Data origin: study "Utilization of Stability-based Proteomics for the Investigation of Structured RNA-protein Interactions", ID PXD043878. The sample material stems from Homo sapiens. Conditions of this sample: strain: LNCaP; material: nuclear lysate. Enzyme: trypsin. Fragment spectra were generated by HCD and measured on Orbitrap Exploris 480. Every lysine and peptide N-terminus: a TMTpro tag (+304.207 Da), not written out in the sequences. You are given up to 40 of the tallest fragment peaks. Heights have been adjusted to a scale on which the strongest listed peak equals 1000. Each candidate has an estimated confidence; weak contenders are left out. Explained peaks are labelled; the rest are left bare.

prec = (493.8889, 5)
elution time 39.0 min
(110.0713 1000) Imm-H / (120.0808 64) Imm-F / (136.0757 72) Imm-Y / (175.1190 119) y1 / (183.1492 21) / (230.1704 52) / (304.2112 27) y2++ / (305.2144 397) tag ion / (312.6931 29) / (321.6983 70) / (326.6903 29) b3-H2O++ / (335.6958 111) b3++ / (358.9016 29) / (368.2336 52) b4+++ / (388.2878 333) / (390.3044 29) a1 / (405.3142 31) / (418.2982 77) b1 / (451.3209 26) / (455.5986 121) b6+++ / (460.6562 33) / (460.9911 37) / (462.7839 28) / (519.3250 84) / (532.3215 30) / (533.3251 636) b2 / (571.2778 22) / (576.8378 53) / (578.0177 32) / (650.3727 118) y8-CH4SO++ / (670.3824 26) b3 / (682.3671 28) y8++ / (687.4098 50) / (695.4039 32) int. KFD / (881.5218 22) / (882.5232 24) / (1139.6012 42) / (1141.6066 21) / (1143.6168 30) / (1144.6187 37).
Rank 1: LDHKFDLM(ox)YAKR
Match confidence: high, 99%
Calculated mass: 2464.4082 Da | Precursor mass error: -0.0 ppm | Intensity explained: 72% | Precursor neutral mass: 2464.408 Da | Order not shown by the fragments: F5-D6, L7-A10